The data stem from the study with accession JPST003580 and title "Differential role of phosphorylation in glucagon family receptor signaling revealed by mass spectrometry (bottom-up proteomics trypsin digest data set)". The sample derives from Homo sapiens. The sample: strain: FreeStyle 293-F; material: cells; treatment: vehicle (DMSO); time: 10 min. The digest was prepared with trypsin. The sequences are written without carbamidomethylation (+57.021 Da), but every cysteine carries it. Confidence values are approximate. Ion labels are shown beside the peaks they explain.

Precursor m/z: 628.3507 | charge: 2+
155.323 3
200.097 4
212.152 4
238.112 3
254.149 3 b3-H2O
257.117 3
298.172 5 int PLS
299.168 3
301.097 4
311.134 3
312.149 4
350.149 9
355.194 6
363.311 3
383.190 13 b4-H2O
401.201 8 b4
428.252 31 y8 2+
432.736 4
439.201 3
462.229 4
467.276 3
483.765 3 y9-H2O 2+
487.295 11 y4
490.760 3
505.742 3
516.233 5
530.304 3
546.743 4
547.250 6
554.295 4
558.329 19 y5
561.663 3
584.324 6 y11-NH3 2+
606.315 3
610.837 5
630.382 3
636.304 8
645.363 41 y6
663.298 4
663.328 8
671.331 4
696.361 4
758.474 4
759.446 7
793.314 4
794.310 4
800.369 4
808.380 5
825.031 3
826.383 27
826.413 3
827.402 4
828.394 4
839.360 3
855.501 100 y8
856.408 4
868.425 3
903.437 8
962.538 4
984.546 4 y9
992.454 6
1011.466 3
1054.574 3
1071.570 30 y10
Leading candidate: ALSEPLSAAQLR
Confidence: very high, 99%
Formula: C54H94N16O18; Monoisotopic mass: 1254.6932 Da; Error: -5.1 ppm; Source protein: Cholinephosphotransferase 1 (CHPT1, Q8WUD6); Protein positions: 16-27; Measured neutral mass: 1254.687 Da; Order not fixed by the main ion series: A1-L2, P5-L6, A9-R12